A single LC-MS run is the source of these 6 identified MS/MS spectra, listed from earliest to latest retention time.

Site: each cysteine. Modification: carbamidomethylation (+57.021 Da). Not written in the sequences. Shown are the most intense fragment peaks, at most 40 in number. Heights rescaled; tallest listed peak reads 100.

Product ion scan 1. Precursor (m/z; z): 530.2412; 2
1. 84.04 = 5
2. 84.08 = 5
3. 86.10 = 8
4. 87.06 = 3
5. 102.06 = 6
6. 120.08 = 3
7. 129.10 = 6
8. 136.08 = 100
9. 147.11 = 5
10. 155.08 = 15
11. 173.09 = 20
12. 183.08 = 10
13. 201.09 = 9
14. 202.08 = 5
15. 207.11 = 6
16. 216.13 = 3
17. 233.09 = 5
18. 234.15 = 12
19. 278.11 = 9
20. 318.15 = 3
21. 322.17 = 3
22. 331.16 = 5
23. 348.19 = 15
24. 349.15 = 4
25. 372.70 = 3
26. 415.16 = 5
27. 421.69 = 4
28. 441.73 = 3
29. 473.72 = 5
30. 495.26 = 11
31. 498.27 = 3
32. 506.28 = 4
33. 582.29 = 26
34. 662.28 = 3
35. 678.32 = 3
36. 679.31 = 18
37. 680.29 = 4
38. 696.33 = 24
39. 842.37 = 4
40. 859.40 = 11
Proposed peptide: EAYNSFNSK
Est. probability: 99%
Next best: none found
Monoisotopic mass: 1058.4669 Da
Bond coverage: 7 of 8
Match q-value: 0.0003
Species: Segatella baroniae
Order not shown by the fragments: E1-A2
Assigned peaks:
- 84.04: Imm-E-H2O
- 84.08: Imm-K-NH3
- 87.06: Imm-N
- 102.06: a1+
- 120.08: Imm-F
- 129.10: y1-H2O+
- 136.08: Imm-Y
- 147.11: y1+
- 173.09: a2+
- 183.08: b2-H2O+
- 201.09: b2+
- 202.08: internal NS
- 216.13: y2-H2O+
- 234.15: y2+
- 278.11: internal YN
- 331.16: y3-NH3+
- 348.19: y3+
- 349.15: internal AYN
- 421.69: y7-NH3++
- 495.26: y4+
- 582.29: y5+
- 678.32: y6-H2O+
- 679.31: y6-NH3+
- 696.33: y6+
- 842.37: y7-NH3+
- 859.40: y7+

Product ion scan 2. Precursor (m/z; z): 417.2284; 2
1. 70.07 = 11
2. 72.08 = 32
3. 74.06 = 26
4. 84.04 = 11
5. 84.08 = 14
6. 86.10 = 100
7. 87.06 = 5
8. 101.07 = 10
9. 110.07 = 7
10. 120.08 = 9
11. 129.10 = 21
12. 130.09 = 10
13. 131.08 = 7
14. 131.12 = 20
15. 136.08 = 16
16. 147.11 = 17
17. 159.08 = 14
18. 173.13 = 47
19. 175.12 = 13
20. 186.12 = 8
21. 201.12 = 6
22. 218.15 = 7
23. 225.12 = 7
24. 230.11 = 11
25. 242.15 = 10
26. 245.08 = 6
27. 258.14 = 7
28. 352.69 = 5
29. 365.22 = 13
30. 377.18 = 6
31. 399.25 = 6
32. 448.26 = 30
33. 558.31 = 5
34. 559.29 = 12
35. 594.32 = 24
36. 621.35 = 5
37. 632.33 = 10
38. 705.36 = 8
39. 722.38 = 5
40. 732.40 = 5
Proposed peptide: TGVQPGFK
Est. probability: 99%
Next best: none found
Monoisotopic mass: 832.4443 Da
Bond coverage: 5 of 7
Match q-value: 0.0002
Species: Segatella baroniae
Order not shown by the fragments: P5-F7
Assigned peaks:
- 70.07: Imm-P
- 72.08: Imm-V
- 74.06: a1+
- 84.04: Imm-Q-NH3
- 84.08: Imm-K-NH3
- 101.07: Imm-Q
- 120.08: Imm-F
- 129.10: y1-H2O+
- 130.09: y1-NH3+
- 131.08: a2+
- 147.11: y1+
- 159.08: b2+
- 258.14: b3+
- 448.26: y4+
- 559.29: y5-NH3+
- 732.40: y7+

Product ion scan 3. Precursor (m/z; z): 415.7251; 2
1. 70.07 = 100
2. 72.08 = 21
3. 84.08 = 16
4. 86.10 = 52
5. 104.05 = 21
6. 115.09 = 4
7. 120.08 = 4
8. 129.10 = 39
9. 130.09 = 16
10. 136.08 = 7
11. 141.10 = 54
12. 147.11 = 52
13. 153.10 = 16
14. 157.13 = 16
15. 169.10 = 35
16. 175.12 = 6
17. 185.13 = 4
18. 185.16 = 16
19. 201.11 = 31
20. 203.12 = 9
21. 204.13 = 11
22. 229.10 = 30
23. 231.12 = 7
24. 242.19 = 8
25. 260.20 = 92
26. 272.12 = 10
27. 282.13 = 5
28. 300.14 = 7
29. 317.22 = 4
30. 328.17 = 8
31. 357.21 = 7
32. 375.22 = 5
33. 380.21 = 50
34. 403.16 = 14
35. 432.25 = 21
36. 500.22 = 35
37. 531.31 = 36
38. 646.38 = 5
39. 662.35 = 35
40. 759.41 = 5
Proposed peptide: APMVGDIK
Est. probability: 99%
Next best: none found
Monoisotopic mass: 829.4368 Da
Bond coverage: 7 of 7
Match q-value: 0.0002
Species: Segatella baroniae
Order not shown by the fragments: none
Assigned peaks:
- 70.07: Imm-P
- 72.08: Imm-V
- 84.08: Imm-K-NH3
- 86.10: Imm-L/I
- 104.05: Imm-M
- 129.10: y1-H2O+
- 130.09: y1-NH3+
- 141.10: a2+
- 147.11: y1+
- 169.10: b2+
- 201.11: internal PM-CO
- 203.12: internal MV-CO
- 229.10: internal PM
- 231.12: internal MV
- 242.19: y2-H2O+
- 260.20: y2+
- 272.12: internal VGD
- 282.13: b3-H2O+
- 300.14: b3+
- 328.17: internal PMV
- 357.21: y3-H2O+
- 375.22: y3+
- 380.21: y7++
- 403.16: internal MVGD
- 432.25: y4+
- 500.22: internal PMVGD
- 531.31: y5+
- 662.35: y6+
- 759.41: y7+

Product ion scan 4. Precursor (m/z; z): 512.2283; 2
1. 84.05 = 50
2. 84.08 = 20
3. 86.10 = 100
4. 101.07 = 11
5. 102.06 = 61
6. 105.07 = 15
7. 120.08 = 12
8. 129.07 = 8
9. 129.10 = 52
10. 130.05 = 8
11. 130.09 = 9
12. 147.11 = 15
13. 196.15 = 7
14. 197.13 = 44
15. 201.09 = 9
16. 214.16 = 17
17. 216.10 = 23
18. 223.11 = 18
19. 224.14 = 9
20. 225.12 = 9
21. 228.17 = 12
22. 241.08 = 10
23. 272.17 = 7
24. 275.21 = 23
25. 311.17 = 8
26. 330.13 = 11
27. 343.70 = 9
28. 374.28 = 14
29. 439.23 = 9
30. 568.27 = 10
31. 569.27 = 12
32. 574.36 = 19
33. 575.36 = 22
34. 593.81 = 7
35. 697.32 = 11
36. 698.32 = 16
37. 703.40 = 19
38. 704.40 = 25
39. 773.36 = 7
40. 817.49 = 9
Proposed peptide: SYAWDEPR
Est. probability: 90%
Next best: none found
Monoisotopic mass: 1022.4458 Da
Bond coverage: 2 of 7
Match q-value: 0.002
Species: Segatella baroniae
Order not shown by the fragments: S1-Y2, A3-E6, P7-R8
Assigned peaks:
- 84.05: Imm-E-H2O
- 102.06: Imm-E
- 223.11: a2+
- 272.17: y2+
- 773.36: y6+

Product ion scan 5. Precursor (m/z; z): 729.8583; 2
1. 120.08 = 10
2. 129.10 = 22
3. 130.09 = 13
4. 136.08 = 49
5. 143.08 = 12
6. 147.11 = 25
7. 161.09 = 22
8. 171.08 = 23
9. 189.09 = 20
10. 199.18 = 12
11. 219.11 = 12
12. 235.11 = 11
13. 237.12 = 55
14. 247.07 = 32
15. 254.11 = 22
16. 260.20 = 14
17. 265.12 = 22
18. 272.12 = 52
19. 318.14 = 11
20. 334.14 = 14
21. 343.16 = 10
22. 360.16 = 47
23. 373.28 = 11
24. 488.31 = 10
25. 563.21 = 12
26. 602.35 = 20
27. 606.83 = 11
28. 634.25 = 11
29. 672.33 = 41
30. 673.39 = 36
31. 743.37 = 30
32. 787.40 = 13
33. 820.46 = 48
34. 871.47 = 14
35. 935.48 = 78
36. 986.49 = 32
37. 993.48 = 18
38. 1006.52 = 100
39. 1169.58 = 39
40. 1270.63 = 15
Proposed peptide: TSTYADFANDIIK
Est. probability: 99%
Next best: none found
Monoisotopic mass: 1457.7038 Da
Bond coverage: 11 of 12
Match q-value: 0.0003
Species: Segatella baroniae
Order not shown by the fragments: T1-S2
Assigned peaks:
- 120.08: Imm-F
- 129.10: y1-H2O+
- 130.09: y1-NH3+
- 136.08: Imm-Y
- 147.11: y1+
- 161.09: a2+
- 171.08: b2-H2O+
- 189.09: b2+
- 219.11: internal FA
- 235.11: internal YA
- 237.12: internal TY-CO
- 260.20: y2+
- 265.12: internal TY
- 272.12: b3-H2O+
- 334.14: internal ADF
- 343.16: internal NDI
- 373.28: y3+
- 488.31: y4+
- 602.35: y5+
- 673.39: y6+
- 820.46: y7+
- 935.48: y8+
- 1006.52: y9+
- 1169.58: y10+
- 1270.63: y11+

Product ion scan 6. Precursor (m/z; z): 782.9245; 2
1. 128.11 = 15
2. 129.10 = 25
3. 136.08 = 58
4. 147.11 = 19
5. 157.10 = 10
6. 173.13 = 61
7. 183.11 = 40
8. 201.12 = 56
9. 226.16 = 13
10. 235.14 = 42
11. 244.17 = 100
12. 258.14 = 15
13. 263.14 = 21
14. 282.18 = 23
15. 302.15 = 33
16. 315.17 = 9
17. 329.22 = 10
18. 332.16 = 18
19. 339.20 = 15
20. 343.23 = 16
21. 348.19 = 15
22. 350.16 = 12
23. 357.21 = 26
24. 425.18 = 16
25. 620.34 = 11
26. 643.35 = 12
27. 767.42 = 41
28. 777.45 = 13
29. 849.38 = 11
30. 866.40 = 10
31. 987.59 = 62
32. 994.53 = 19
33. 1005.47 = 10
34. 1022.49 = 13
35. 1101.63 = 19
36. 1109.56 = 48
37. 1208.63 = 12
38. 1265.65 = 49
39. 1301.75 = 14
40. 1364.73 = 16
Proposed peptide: VTVGVDNIFNYVPK
Est. probability: 99%
Next best: none found
Monoisotopic mass: 1563.8297 Da
Bond coverage: 9 of 13
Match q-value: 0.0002
Species: Segatella baroniae
Order not shown by the fragments: V1-T2, N7-F9, N10-Y11
Assigned peaks:
- 129.10: y1-H2O+
- 136.08: Imm-Y
- 147.11: y1+
- 157.10: internal VG
- 173.13: a2+
- 183.11: b2-H2O+
- 201.12: b2+
- 226.16: y2-H2O+
- 235.14: internal YV-CO
- 244.17: y2+
- 258.14: internal TVG
- 263.14: internal YV
- 282.18: b3-H2O+
- 329.22: a4+
- 339.20: b4-H2O+
- 343.23: y3+
- 357.21: b4+
- 425.18: internal FNY
- 620.34: y5+
- 994.53: y8+
- 1109.56: y9+
- 1208.63: y10+
- 1265.65: y11+
- 1364.73: y12+

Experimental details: Sample from Segatella baroniae B14. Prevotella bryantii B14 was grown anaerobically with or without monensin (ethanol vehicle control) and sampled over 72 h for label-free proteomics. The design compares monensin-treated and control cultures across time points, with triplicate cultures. Experimental condition: strain: B14; material: cells; medium: M2-B. Digestion enzyme: trypsin. How were the spectra acquired? On Q Exactive HF, using HCD.